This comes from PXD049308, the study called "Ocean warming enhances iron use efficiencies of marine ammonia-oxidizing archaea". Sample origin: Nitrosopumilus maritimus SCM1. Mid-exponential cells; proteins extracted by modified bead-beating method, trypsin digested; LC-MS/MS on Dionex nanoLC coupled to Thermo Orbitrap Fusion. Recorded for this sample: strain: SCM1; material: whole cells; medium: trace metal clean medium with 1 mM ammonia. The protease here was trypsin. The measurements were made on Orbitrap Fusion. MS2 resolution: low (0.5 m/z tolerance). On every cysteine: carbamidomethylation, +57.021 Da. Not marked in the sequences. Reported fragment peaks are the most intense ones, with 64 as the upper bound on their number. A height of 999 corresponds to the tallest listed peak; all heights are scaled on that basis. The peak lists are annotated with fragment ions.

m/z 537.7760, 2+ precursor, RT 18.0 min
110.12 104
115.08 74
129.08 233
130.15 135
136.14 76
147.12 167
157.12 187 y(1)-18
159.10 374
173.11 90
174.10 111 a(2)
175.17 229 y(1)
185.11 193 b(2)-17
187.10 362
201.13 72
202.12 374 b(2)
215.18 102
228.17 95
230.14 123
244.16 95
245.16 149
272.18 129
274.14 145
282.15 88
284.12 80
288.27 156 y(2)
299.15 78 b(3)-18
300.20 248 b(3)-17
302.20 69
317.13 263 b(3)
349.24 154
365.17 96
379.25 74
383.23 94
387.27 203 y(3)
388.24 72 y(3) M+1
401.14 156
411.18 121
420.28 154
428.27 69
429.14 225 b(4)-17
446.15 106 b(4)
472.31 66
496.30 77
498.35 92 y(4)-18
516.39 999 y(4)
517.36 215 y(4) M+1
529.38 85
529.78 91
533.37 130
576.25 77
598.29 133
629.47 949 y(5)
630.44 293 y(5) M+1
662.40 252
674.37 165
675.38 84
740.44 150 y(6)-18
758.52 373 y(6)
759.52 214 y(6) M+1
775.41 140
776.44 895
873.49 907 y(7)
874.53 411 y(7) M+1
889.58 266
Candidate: SNDEIEVLR (confident)
Formula: C44H75N13O18
Calculated monoisotopic mass: 1073.5353 Da
Precursor error: +2.0 ppm
Organism: Nitrosopumilus maritimus
Order not fixed by the main ion series: S1-N2